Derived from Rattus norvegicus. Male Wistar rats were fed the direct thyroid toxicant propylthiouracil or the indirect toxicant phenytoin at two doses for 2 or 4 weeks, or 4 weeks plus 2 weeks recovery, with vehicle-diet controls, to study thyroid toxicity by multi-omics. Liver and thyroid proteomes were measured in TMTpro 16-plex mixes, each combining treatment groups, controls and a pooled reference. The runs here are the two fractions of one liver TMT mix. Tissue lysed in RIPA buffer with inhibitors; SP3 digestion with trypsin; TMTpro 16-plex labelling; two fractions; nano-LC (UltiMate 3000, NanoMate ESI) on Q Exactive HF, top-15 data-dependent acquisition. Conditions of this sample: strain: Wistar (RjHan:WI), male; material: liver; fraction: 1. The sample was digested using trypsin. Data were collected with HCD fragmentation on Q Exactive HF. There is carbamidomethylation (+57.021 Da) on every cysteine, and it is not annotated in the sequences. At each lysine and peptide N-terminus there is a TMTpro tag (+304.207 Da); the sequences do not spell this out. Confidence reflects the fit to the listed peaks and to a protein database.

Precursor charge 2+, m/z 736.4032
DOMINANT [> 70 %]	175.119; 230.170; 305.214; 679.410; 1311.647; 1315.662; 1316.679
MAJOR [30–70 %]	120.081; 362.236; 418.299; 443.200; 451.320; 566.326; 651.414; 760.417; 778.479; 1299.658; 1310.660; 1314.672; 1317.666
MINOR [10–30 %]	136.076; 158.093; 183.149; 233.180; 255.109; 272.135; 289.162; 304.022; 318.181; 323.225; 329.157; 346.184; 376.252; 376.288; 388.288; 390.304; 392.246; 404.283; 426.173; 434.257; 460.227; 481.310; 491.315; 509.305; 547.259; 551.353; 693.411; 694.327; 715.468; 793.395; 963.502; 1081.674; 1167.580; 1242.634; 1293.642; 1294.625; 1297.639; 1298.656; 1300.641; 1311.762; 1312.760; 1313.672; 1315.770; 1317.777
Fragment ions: y1 175.119, b4 679.410, tag ion 305.214, b3 566.326, immonium F 120.081, b5 778.479, b1 362.236, a4 651.414, y4-17 443.200, y2-17 272.135, y1-17 158.093, y3 346.184, y6 694.327, y5 547.259, y7 793.395, y9 963.502, b2 509.305, a2 481.310, y4 460.227, y3-17 329.157, y2 289.162, internal FGI 318.181
Top hit: GFGIVFSNGNR
Confidence: 99%
Competing matches: n/a
Modifications: only the fixed ones
Precursor error: +1.0 ppm
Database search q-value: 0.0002
Residues the ladder does not order: none